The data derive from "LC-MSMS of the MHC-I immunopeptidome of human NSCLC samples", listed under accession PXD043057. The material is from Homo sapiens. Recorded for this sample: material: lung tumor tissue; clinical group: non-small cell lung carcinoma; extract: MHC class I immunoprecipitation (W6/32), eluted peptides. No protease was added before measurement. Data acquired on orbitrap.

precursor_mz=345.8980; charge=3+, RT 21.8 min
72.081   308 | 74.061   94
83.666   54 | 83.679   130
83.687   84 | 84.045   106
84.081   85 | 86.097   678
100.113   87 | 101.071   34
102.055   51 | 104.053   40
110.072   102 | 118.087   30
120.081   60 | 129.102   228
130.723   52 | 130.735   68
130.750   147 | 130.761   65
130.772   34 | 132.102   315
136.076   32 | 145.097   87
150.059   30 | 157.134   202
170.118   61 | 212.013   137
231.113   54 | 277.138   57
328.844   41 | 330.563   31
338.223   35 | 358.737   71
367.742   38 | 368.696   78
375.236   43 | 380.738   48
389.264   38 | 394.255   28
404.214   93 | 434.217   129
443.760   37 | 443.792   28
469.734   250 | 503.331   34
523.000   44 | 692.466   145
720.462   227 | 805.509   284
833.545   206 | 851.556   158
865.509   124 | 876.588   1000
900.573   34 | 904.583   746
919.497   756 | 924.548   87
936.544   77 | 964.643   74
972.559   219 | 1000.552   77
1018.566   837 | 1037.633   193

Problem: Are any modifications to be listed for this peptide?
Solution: No modification to report.

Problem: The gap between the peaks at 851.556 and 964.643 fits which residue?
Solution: Taking the difference yields 113.087, in agreement with leucine or isoleucine (L/I), residue mass 113.084.

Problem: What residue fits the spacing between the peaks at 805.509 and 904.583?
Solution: Peak-to-peak difference 99.074; matches valine (V), residue mass 99.068.

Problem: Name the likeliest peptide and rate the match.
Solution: {"AIKRKHAVL": 0.98}

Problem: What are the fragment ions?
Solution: 132.102 y1 +L; 851.556 y7; 964.643 y8 +I; 367.742 b6++; 805.509 b7 +A; 904.583 b8 +V; 358.737 b6-H2O++; 394.255 b7-H2O++; 443.792 b8-H2O++; 157.134 a2; 876.588 a8; 72.081 imm. V; 84.081 imm. K-NH3; 86.097 imm. L/I; 110.072 imm. H

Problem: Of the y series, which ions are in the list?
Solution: y1, y7 and y8.

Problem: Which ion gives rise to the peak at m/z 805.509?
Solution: That's b7 at m/z 805.509, in other words the first 7 residues (AIKRKHA), charge 1+.